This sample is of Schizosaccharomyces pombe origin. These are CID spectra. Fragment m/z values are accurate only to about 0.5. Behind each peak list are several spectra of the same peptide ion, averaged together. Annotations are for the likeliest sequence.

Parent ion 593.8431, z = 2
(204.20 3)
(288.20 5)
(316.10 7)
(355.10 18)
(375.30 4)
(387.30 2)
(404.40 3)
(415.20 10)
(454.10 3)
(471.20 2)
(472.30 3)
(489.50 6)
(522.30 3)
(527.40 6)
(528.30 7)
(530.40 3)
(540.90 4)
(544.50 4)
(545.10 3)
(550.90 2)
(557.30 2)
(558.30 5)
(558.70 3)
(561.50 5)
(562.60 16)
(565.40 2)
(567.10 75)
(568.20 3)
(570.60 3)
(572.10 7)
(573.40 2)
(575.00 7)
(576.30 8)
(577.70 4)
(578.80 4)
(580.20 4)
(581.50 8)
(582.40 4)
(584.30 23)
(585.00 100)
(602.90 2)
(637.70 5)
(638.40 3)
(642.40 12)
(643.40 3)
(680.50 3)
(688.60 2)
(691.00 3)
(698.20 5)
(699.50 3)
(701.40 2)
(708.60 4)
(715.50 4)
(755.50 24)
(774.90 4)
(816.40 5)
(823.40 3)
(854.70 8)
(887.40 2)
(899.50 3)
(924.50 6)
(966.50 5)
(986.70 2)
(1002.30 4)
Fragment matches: 288.20 -> y2, 375.30 -> y3, 715.50 -> y6, 816.40 -> y7, 887.40 -> y8, 899.50 -> b9, 471.20 -> y4-H2O, 584.30 -> y5-H2O, 454.10 -> b5-H2O, 567.10 -> b6-H2O, 585.00 -> precursor-H2O++, 568.20 -> b6-H2O isotope
Candidates:
1) ALDATLLNSLR, firm, 99%
Modified residues: none | Elemental formula: C51H91N15O17 | Intensity explained: 46% | Cleavages seen: 5 of 10 | Source protein: Putative transcription factor tau subunit sfc9 (sfc9, O13650) | Protein positions: 515-525 | Stretches of unproven order: A1-D3, L6-N8, L10-R11